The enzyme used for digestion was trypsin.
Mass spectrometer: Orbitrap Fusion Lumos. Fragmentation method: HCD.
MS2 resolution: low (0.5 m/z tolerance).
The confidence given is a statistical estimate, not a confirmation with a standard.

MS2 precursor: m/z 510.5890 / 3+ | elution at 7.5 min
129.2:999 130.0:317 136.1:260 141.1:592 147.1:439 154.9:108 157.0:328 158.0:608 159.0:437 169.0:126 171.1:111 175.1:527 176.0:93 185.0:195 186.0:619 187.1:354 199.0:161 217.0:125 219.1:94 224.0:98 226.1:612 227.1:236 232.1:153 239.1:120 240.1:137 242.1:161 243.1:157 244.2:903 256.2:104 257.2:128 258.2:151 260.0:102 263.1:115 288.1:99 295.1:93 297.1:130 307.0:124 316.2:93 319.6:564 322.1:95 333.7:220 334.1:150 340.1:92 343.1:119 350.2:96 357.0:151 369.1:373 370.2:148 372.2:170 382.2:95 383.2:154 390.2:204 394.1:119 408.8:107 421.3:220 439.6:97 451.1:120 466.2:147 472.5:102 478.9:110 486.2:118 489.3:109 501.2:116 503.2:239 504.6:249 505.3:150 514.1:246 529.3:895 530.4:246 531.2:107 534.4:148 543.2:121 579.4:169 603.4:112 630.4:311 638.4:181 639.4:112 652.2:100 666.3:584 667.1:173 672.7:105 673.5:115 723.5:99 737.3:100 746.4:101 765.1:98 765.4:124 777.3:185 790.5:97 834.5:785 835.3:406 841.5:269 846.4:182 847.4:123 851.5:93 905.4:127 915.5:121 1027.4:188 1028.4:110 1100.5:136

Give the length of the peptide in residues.
Peptide length = 13 residues.

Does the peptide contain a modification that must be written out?
The answer is no.

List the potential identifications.
- GEADRHVFDMKPK, high

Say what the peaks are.
147.1 -> y_1, 244.2 -> y_2, 372.2 -> y_3, 579.4 -> y_9++, 529.3 -> b_5, 666.3 -> b_6, 333.7 -> b_6++, 1027.4 -> b_9, 514.1 -> b_9++, 226.1 -> y_2-H2O, 240.1 -> b_3-H2O, 383.2 -> y_6++ or b_7++, 501.2 -> y_8++ or a_5, 765.4 -> y_6 or b_7, 530.4 -> b_5 iso1, 667.1 -> b_6 iso1, 1028.4 -> b_9 iso1

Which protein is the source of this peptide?
GTP-binding protein 4 (GTPBP4, Q9BZE4), residues 607 to 619.

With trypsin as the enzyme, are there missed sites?
The enzyme failed to cut after R5, giving a count of 1.